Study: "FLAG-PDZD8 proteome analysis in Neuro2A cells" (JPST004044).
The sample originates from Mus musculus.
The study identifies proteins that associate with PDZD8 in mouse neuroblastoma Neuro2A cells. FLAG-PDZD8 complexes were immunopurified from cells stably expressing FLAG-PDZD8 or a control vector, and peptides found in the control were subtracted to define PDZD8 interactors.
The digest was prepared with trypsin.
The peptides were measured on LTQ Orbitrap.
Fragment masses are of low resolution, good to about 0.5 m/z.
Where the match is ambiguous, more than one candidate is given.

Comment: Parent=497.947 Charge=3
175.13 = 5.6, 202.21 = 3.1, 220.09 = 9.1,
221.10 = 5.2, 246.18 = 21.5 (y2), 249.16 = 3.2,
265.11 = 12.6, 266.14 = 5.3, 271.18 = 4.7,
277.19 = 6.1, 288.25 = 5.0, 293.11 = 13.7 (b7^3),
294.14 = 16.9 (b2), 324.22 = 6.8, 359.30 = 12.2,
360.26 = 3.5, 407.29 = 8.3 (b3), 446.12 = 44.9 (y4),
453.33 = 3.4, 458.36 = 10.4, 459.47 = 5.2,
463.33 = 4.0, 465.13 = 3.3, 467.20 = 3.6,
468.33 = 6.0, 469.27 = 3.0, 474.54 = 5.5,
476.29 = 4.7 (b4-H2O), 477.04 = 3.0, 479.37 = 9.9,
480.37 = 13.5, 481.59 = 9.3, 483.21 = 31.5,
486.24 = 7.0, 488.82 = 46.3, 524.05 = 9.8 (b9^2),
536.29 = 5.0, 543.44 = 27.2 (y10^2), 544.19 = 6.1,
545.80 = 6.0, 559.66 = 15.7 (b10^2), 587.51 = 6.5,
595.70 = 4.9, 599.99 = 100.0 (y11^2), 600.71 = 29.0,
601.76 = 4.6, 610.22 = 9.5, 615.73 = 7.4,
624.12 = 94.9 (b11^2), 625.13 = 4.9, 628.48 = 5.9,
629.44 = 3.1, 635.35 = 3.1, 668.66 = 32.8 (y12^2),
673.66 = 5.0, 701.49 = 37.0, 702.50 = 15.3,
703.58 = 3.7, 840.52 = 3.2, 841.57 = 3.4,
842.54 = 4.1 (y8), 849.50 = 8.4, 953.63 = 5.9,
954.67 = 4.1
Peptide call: [+57.0215]-VHLSRPEAVAEVK, 0.45; VH[+57.0215]LSRPEAVAEVK, 0.40
From protein: Protrudin (Zfyve27, Q3TXX3)
Protein positions: 143-155
Organism: Mus musculus
Precursor neutral mass: 1490.819 Da